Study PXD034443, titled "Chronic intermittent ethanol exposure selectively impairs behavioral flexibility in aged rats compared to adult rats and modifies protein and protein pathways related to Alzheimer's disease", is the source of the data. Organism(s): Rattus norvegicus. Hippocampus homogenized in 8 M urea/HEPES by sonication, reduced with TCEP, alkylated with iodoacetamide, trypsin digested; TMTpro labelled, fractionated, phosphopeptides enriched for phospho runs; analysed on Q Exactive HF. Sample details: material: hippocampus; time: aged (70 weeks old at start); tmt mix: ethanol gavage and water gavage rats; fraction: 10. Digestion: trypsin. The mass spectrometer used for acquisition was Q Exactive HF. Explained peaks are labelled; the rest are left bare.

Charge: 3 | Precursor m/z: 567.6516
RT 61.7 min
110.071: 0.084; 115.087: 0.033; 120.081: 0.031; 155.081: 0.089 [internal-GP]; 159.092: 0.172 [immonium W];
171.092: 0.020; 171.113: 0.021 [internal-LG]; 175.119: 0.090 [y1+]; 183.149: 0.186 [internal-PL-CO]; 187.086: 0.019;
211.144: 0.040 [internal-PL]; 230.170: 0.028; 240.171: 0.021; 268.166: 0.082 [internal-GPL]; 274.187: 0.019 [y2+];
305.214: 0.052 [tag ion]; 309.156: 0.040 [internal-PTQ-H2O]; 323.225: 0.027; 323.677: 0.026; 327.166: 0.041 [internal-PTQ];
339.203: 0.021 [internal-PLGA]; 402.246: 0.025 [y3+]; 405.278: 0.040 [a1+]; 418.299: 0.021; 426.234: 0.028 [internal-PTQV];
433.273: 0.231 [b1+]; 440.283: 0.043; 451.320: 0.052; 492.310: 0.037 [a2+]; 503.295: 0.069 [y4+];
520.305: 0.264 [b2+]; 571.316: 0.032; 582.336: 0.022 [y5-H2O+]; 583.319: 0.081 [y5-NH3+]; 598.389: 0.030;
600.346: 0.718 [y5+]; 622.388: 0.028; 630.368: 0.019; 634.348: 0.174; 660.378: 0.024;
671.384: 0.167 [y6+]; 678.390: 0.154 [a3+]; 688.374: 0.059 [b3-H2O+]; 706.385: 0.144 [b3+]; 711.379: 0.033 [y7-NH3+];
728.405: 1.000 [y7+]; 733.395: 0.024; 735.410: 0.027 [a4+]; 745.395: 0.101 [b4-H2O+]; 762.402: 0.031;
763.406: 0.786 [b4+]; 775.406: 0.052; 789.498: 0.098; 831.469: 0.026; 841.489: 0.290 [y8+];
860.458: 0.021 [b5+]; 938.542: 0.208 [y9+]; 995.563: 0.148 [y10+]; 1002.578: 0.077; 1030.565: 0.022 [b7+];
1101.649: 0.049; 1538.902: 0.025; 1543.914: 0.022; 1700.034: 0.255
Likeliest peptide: [TMTpro]-QSWGPLGAPTQVR - 99%
Intensity explained: 80% | Backbone bonds with an ion: 12 of 12 | Taxon: Rattus norvegicus | Observed mass: 1699.933 Da